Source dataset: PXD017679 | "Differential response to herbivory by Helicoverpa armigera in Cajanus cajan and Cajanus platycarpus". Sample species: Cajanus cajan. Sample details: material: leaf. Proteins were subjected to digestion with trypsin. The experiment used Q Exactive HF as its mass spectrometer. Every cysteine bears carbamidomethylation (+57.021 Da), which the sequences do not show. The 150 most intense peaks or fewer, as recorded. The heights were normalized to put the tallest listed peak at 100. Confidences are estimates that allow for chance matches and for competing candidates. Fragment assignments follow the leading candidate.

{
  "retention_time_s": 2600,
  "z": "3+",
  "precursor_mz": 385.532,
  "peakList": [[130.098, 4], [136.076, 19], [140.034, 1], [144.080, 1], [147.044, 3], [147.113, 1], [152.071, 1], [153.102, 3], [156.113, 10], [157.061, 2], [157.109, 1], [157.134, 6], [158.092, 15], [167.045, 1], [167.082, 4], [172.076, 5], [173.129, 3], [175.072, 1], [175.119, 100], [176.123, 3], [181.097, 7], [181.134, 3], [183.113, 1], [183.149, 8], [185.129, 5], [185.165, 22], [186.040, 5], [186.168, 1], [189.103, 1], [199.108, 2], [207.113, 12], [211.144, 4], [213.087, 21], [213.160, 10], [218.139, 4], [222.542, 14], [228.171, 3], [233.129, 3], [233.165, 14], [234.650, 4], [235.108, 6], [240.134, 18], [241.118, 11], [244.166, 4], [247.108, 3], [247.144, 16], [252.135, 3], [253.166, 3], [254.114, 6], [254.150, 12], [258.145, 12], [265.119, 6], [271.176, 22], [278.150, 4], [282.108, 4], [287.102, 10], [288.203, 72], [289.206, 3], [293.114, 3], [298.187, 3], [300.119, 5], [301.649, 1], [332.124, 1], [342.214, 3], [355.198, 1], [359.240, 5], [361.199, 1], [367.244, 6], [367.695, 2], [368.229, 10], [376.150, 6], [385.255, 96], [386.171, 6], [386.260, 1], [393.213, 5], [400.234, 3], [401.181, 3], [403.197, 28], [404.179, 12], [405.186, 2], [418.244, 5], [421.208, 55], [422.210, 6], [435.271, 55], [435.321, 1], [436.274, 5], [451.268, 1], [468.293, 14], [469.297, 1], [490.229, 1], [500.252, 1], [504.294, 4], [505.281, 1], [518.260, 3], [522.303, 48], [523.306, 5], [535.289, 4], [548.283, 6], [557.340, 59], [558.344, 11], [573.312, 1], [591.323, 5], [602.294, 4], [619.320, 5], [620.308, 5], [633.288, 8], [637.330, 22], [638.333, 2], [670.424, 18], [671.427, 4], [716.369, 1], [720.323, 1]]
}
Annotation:
Imm-Y: 136.076
y1-H2O: 157.109
y1-NH3: 158.092
y1: 175.119
y1 13C: 176.123
internal SF-CO: 207.113
internal PN(+0.98): 213.087
y3++: 218.139
internal SF: 235.108
b2-H2O: 240.134
b2-NH3: 241.118
b2: 258.145
internal EY-CO: 265.119
y2-NH3: 271.176
internal PN(+0.98)S-H2O: 282.108
y2: 288.203
y2 13C: 289.206
internal EY: 293.114
internal PN(+0.98)S: 300.119
y6++: 367.695
internal YPN(+0.98): 376.150
a3: 393.213
b3-H2O: 403.197
b3-NH3: 404.179
b3-NH3 13C: 405.186
y3-NH3: 418.244
b3: 421.208
b3 13C: 422.210
y3: 435.271
y3 13C: 436.274
b4-H2O: 500.252
y4-H2O: 504.294
y4-NH3: 505.281
b4: 518.260
y4: 522.303
y4 13C: 523.306
y5-H2O: 619.320
y5-NH3: 620.308
b5: 633.288
y5: 637.330
y5 13C: 638.333
y6-H2O: 716.369
b6: 720.323
Likeliest peptide: KEYPN(+0.98)SFIR (0.99)
Calculated mass: 1153.5768 Da
Intensity explained: 56%
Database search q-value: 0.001
Source protein: Ribulose bisphosphate carboxylase small subunit, chloroplastic (RBCS, A0A151T097)
Protein positions: 147-155
Neutral mass: 1153.574 Da
Order taken from the database: K1-E2